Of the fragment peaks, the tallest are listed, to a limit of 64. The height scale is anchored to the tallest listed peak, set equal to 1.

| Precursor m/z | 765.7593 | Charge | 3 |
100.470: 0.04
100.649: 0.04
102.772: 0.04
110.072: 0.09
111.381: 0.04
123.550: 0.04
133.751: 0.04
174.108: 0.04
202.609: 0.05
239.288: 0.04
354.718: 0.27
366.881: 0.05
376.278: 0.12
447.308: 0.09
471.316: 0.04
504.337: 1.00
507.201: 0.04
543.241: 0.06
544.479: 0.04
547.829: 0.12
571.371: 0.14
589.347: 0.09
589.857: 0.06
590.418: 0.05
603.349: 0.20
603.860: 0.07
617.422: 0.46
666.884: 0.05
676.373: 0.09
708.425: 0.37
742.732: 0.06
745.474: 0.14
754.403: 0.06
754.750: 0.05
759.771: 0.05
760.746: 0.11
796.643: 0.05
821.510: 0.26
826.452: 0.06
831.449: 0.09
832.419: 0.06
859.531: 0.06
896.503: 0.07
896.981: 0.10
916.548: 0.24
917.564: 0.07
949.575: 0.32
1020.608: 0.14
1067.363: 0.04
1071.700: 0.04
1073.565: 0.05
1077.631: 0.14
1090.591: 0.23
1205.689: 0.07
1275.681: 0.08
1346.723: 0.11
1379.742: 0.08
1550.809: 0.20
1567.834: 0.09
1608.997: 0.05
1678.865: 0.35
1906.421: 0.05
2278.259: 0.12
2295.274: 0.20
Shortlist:
  [TMT6plex]-EIVHIQAGQC[Propionamide]GNQIGAK[TMT6plex], 0.50
  [TMT6plex]-EIVHLQAGQC[Propionamide]GNQIGAK[TMT6plex], 0.50
The sequence fits with Ile and with Leu.
Ion assignments (top candidate):
100.470: 0.04 = ?
100.649: 0.04 = ?
102.772: 0.04 = ?
110.072: 0.09 = Imm-H
111.381: 0.04 = ?
123.550: 0.04 = ?
133.751: 0.04 = ?
174.108: 0.04 = ?
202.609: 0.05 = ?
239.288: 0.04 = ?
354.718: 0.27 = b4^2
366.881: 0.05 = ?
376.278: 0.12 = y1
447.308: 0.09 = ?
471.316: 0.04 = ?
504.337: 1.00 = y3
507.201: 0.04 = ?
543.241: 0.06 = ?
544.479: 0.04 = ?
547.829: 0.12 = ?
571.371: 0.14 = b3
589.347: 0.09 = ?
589.857: 0.06 = ?
590.418: 0.05 = ?
603.349: 0.20 = b9^2
603.860: 0.07 = ?
617.422: 0.46 = y4
666.884: 0.05 = ?
676.373: 0.09 = ?
708.425: 0.37 = b4
742.732: 0.06 = ?
745.474: 0.14 = y5
754.403: 0.06 = ?
754.750: 0.05 = ?
759.771: 0.05 = precursor-H2O^3
760.746: 0.11 = ?
796.643: 0.05 = ?
821.510: 0.26 = b5
826.452: 0.06 = ?
831.449: 0.09 = ?
832.419: 0.06 = ?
859.531: 0.06 = y6
896.503: 0.07 = ?
896.981: 0.10 = ?
916.548: 0.24 = y7
917.564: 0.07 = ?
949.575: 0.32 = b6
1020.608: 0.14 = b7
1067.363: 0.04 = ?
1071.700: 0.04 = ?
1073.565: 0.05 = y8-NH3
1077.631: 0.14 = b8
1090.591: 0.23 = y8
1205.689: 0.07 = b9
1275.681: 0.08 = y10
1346.723: 0.11 = y11
1379.742: 0.08 = b10
1550.809: 0.20 = b12
1567.834: 0.09 = ?
1608.997: 0.05 = ?
1678.865: 0.35 = b13
1906.421: 0.05 = ?
2278.259: 0.12 = ?
2295.274: 0.20 = precursor

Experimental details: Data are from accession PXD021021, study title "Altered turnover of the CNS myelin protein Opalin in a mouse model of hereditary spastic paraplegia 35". In terms of species, the sample is from Mus musculus. Recorded for this sample: material: brain myelin; mixed conditions: wild type and FA2H knockout at 6, 13 and 17 months. Digested with trypsin. The data come from LTQ Orbitrap Velos. Note that fragments of known charge are reported as if singly charged.